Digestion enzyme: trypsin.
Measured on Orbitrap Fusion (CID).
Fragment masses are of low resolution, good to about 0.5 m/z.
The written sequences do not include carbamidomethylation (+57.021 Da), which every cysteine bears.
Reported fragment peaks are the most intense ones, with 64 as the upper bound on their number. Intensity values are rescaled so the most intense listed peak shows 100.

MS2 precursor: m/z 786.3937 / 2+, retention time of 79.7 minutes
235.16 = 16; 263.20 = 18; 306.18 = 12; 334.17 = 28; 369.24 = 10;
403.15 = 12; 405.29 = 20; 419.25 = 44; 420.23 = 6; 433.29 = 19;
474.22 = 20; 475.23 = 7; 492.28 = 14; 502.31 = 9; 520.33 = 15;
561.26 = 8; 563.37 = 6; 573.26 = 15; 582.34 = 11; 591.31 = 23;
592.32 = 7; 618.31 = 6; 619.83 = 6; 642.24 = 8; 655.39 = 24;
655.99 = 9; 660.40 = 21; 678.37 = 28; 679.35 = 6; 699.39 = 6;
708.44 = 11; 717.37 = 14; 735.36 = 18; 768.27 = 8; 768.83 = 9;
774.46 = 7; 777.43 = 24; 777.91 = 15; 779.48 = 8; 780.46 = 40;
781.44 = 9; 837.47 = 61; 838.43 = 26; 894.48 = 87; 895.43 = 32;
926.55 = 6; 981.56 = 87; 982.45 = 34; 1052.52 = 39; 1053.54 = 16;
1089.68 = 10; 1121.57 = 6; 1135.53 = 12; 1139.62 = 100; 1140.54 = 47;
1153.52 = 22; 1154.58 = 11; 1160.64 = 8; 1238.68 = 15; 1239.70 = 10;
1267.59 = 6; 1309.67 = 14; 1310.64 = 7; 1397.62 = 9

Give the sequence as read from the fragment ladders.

Charge 2+ and m/z 786.3937 put the neutral mass of the precursor at 1570.773 Da.

Reading from the C-terminal end, the y series starts at water plus a proton (19.018):
y? 419.25: +400.23 = a gap that this step does not resolve
y? 582.34: +163.09 = Y
y? 780.46: +198.12 = a gap that may be P + T, or V + V (this step gives no order)
y? 837.47: +57.01 = G
y? 894.48: +57.01 = G
y? 981.56: +87.08 = S
y? 1052.52: +70.96 = A
y? 1139.62: +87.10 = S
y? 1238.68: +99.06 = V
y? 1309.67: +70.99 = A
Last y -> MH+ (whole peptide): 262.11 = a gap that may be D + F, or D + M(+15.99), or M + M, or V + Y (this step gives no order)

Starting from a proton (1.007), the b series reads from the N-terminus:
b2 263.20: +262.19 = a gap that may be D + F, or D + M(+15.99), or M + M, or V + Y (this step gives no order)
b3 334.17: +70.97 = A
b4 433.29: +99.12 = V
b5 520.33: +87.04 = S
b6 591.31: +70.98 = A
b7 678.37: +87.06 = S
b8 735.36: +56.99 = G
b? 1153.52: +418.16 = a gap that this step does not resolve
b? 1397.62: +244.10 = a gap that may be D + E, or F + P, or L/I + M, or M(+15.99) + P (this step gives no order)
From the end of the b ladder to the whole peptide (MH+, less water): 156.15 = R

Reading, N- to C-terminus: <gap 262.19>AVSASGG<gap 198.12>Y<gap 244.10>R (unresolved stretches are given as masses).

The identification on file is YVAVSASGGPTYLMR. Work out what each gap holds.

262.19 Da is YV, whose residues add up to 262.132.
198.12 Da is PT, whose residues add up to 198.100.
244.10 Da is LM, whose residues add up to 244.125.
Total: 1570.781 Da calculated, 1570.773 Da from the precursor.

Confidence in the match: very strong, 99%
Labelled peaks: y(3) at 419.25 | y(4) at 582.34 | y(6) at 780.46 | y(7) at 837.47 | y(8) at 894.48 | y(9) at 981.56 | y(10) at 1052.52 | y(11) at 1139.62 | y(12) at 1238.68 | y(12)^2 at 619.83 | y(13) at 1309.67 | y(13)^2 at 655.39 | b(2) at 263.20 | b(3) at 334.17 | b(4) at 433.29 | b(5) at 520.33 | b(6) at 591.31 | b(7) at 678.37 | b(8) at 735.36 | b(12) at 1153.52 | b(14) at 1397.62 | y(11)-H2O at 1121.57 | b(5)-H2O at 502.31 | b(6)-H2O at 573.26 | b(7)-H2O at 660.40 | b(8)-H2O at 717.37 | b(9)-H2O at 774.46 | b(12)-H2O at 1135.53 | a(2) at 235.16 | a(4) at 405.29 | a(5) at 492.28 | a(6) at 563.37 | y(2) or a(3) at 306.18 | prec-H2O^2 at 777.43 | y(3) M+1 at 420.23 | b(6) M+1 at 592.32 | b(7) M+1 at 679.35 | y(6) M+1 at 781.44 | y(7) M+1 at 838.43 | y(8) M+1 at 895.43 | y(9) M+1 at 982.45 | y(10) M+1 at 1053.54 | y(11) M+1 at 1140.54 | b(12) M+1 at 1154.58 | y(12) M+1 at 1239.70 | y(13) M+1 at 1310.64